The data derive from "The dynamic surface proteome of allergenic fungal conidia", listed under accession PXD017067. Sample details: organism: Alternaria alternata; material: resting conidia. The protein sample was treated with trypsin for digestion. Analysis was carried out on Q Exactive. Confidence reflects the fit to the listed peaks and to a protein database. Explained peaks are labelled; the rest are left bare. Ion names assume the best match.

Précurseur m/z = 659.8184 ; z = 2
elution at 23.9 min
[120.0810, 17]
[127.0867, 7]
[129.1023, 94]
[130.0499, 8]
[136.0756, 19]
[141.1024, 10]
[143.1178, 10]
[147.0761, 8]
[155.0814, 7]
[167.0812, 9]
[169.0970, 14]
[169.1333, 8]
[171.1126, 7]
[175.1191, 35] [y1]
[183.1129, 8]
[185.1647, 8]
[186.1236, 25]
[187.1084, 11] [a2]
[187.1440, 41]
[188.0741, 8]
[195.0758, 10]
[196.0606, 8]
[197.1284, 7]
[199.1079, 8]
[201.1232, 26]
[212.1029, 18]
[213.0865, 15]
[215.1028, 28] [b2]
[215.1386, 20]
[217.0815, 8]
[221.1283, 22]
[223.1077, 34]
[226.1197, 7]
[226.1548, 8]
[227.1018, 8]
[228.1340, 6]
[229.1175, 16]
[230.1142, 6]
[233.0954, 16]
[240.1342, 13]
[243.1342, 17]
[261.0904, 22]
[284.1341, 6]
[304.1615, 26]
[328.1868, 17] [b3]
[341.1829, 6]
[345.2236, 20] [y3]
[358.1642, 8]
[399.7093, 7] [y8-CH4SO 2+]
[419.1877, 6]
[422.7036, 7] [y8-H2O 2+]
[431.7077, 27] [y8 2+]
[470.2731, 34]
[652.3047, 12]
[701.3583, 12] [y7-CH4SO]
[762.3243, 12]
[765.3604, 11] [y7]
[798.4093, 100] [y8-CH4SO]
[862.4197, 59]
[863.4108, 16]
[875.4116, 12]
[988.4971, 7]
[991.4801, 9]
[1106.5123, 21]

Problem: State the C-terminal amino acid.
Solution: Residue: arginine (R).

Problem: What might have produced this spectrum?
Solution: VDLEPGTM(+15.99)DAVR
Confidence in the match: 0.98
Alternatives: n/a